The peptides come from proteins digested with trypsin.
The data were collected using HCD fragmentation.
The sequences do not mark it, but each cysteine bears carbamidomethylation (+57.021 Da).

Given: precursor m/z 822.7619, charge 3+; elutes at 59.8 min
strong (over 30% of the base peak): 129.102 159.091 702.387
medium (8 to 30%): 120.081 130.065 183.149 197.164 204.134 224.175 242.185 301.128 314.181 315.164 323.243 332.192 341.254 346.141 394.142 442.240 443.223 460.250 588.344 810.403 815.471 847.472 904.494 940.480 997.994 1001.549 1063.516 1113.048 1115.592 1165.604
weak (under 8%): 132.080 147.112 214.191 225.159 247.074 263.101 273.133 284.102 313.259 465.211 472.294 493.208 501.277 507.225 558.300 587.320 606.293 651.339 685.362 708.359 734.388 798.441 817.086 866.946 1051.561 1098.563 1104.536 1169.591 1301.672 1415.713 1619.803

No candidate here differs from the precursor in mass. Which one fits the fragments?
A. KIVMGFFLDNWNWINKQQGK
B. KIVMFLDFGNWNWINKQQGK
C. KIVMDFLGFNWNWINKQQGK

Answer C: KIVMDFLGFNWNWINKQQGK. Matched b and y ions stand at 24 for A, 27 for B and 32 for C.

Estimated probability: 99%
Identified fragments:
129.102 → y(1)-18
159.091 → imm. W
702.387 → y(6)
815.471 → y(7)
120.081 → imm. F
1113.048 → y(18)^2+
1001.549 → y(8)
204.134 → y(2)
1115.592 → y(9)
810.403 → y(13)^2+
1063.516 → y(17)^2+
588.344 → y(5)
332.192 → y(3)
443.223 → y(4)-17
460.250 → y(4)
341.254 → b(3)
1165.604 → b(10)
242.185 → b(2)
394.142 → internal-MDF
346.141 → internal-VMD
315.164 → y(3)-17
940.480 → y(15)^2+
847.472 → b(7)
301.128 → internal-NW
997.994 → y(16)^2+
323.243 → b(3)-18
904.494 → b(8)
314.181 → y(3)-18
224.175 → b(2)-18
442.240 → y(4)-18
866.946 → y(14)^2+
587.320 → b(5)
734.388 → b(6)
685.362 → y(6)-17
313.259 → a(3)
1051.561 → b(9)
1098.563 → y(9)-17
472.294 → b(4)
273.133 → internal-NW-28
225.159 → b(2)-17
1169.591 → y(19)^2+
1619.803 → y(13)
501.277 → y(8)^2+
1301.672 → y(10)
214.191 → a(2)
651.339 → y(10)^2+
798.441 → y(7)-17
1415.713 → y(11)
817.086 → prec-17^3+
1104.536 → y(18)-17^2+
247.074 → internal-MD
493.208 → internal-VMDF
507.225 → internal-MDFL
708.359 → y(11)^2+
558.300 → y(9)^2+
263.101 → internal-DF
147.112 → y(1)